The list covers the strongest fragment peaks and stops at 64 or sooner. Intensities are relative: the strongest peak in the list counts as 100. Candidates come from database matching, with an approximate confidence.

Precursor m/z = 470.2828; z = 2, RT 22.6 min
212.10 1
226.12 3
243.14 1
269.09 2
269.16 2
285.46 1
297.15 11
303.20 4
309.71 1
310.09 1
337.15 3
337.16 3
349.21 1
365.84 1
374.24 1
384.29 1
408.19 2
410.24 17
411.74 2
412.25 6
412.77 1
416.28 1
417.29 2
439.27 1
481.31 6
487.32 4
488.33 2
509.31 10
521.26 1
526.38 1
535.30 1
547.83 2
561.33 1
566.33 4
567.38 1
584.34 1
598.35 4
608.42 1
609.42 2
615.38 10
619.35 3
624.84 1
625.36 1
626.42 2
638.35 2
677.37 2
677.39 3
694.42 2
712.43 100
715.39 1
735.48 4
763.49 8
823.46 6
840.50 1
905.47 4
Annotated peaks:
ion	m/z
internal QP	226.12
internal PQA	297.15
y3+	303.20
internal PQAL	410.24
y4+	416.28
y5+	487.32
internal PQALV	509.31
internal PQALVG	566.33
y6-NH3+	598.35
y6+	615.38
b6-H2O+	619.35
y7+	712.43
y8-NH3+	823.46
y8+	840.50
ID: VQPQALVGK
Estimated confidence: 99%
Also possible: none
Mods: none
Matched intensity: 68%
Bond coverage: 6 of 8
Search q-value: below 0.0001
Precursor neutral mass: 938.551 Da
Order not fixed by the main ion series: V7-K9

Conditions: This sample is of Caulobacter vibrioides NA1000 origin. Experimental condition: strain: NA1000; medium: PYE. Cleavage enzyme: trypsin. Acquisition instrument: timsTOF Pro.